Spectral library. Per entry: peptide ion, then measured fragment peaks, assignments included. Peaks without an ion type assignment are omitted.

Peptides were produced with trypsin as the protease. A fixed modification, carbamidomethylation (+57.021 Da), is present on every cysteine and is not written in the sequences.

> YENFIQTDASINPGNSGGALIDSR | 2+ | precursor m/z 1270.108
136.0752   6 "Y immonium"
175.1183   7 "y1"
234.1227   7 "int. NF-CO"
262.1179   11 "int. NF"
262.1502   56 "y2"
293.1111   10 "b2"
373.1502   3 "int. ENF-H2O"
375.2019   12 "int. NFI"
377.1765   26 "y3"
391.1604   7 "int. ENF"
407.1543   28 "b3"
490.2615   14 "y4"
526.2288   22 "a4"
554.2231   31 "b4"
603.3441   11 "y5"
639.3090   10 "a5"
650.2808   3 "b5-NH3"
667.3068   13 "b5"
674.3834   2 "y6"
731.4009   8 "y7"
778.3423   2 "b6-NH3"
788.4196   10 "y8"
795.3645   6 "b6"
875.4572   26 "y9"
896.4091   5 "b7"
989.4973   6 "y10"
1011.4382   6 "b8"
1046.5192   8 "y11"
1047.5137   8 "y11 isotope"
1082.4712   3 "b9"
1126.5458   6 "y12-NH3"
1143.5723   100 "y12"
1151.4952   5 "b10-H2O"
1169.5083   2 "b10"
1239.6003   2 "y13-H2O"
1240.5881   7 "y13-NH3"
1257.6133   49 "y13"
1264.5758   3 "b11-H2O"
1370.6992   13 "y14"
1379.5989   3 "b12-NH3"
1457.7322   18 "y15"
1528.7607   10 "y16"
1529.7585   10 "y16 isotope"
1643.7911   7 "y17"
1644.7955   10 "y17 isotope"
1744.8424   14 "y18"
1855.8782   6 "y19-NH3"
1872.9077   10 "y19"
1985.9956   2 "y20"
Assignment confidence: 99%

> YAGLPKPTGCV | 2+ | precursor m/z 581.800
118.0862   2 "y1"
133.0431   2 "C(cam) immonium"
136.0756   77 "Y immonium"
207.1126   62 "a2"
218.0590   5 "int. GC"
226.1547   36 "int. PK"
235.1075   56 "b2"
242.1485   2 "int. AGL"
278.1161   8 "y2"
292.1286   100 "b3"
335.1367   2 "y3"
377.2177   30 "a4"
379.6960   3 "y7++"
405.2133   3 "b4"
416.1591   8 "int. PTGC"
424.2529   2 "int. PKPT"
436.1850   3 "y4"
481.2760   3 "int. PKPTG"
515.2269   3 "y5-H2O"
533.2377   93 "y5"
641.3058   15 "int. PKPTGC"
661.3311   7 "y6"
740.3768   2 "y7-H2O"
758.3846   97 "y7"
928.4888   19 "y9"
999.5254   7 "y10"
Assignment confidence: 99%